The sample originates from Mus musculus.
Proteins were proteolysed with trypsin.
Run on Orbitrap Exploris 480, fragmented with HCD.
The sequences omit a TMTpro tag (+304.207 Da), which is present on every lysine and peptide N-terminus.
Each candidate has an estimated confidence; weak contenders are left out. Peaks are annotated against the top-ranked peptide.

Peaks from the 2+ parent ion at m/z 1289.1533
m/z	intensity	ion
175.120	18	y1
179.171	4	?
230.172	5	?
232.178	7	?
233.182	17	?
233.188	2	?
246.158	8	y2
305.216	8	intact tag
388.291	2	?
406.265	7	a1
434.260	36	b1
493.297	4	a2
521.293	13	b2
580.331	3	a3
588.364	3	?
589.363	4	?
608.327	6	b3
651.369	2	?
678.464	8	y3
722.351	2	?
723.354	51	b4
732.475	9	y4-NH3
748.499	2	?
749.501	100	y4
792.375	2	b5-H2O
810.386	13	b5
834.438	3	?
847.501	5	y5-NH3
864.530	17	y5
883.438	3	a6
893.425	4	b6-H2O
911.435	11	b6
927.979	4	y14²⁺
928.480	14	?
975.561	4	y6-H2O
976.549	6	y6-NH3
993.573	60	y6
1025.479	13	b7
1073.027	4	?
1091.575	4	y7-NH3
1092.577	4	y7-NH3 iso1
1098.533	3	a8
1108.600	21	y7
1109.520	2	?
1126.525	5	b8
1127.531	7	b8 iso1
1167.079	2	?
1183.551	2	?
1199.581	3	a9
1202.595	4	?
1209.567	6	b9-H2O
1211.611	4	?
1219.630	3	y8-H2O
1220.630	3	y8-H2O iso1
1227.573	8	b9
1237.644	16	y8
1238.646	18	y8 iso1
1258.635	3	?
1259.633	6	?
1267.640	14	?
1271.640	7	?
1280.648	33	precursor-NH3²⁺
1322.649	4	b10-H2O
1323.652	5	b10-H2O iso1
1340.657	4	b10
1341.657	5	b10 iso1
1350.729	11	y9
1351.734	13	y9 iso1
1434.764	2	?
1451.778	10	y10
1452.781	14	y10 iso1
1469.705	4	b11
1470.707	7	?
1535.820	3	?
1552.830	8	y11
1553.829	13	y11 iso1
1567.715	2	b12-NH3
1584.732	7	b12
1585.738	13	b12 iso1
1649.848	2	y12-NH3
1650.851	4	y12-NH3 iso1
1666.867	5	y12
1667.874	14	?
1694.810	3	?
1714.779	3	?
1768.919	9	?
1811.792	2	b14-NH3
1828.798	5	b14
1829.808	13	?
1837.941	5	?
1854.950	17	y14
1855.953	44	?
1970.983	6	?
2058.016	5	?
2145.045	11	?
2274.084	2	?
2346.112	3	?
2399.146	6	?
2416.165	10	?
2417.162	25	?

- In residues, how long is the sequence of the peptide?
  Peptide length = 18 residues.

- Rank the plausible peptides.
  ESSDSTNTTIEDEDAKAR - 99%

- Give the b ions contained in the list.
  b1, b2, b3, b4, b5, b6, b7, b8, b9, b10, b11, b12 and b14.

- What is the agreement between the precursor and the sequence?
  Calculation gives m/z 1289.1422, hence an error of +8.6 ppm.

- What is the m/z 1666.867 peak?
  The ion y12 accounts for m/z 1666.867: the last 12 residues (NTTIEDEDAKAR), charge 1+.